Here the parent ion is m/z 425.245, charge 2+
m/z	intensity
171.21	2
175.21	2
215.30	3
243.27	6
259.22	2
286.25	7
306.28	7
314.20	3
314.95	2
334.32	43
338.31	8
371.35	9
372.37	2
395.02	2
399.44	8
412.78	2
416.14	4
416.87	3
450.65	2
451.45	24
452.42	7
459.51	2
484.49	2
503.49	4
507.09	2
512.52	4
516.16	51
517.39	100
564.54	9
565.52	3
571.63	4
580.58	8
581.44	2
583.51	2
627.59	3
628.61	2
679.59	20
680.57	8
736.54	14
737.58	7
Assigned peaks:
171.21 b2
286.25 b3
338.31 y2
371.35 a4
399.44 b4
451.45 y3
452.42 y3 iso1
512.52 b5
564.54 y4
565.52 y4 iso1
679.59 y5
680.57 y5 iso1
736.54 y6
737.58 y6 iso1
What it could be:
- LGDIIYR: 99%
Calculated monoisotopic mass: 848.4756 Da; Matched intensity: 33%; Cleavages seen: 5 of 6; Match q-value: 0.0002; Neutral mass: 848.475 Da

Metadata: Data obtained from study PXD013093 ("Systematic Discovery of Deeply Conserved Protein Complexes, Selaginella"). Species sampled: Selaginella moellendorffii. The sample: run type: fraction series; material: green tissue; extract: native protein extract, size exclusion chromatography; fraction: SEC fraction 23. Proteins were proteolysed with trypsin. Instrument used: Orbitrap Fusion Lumos. Expect fragment mass errors of up to 0.5 m/z.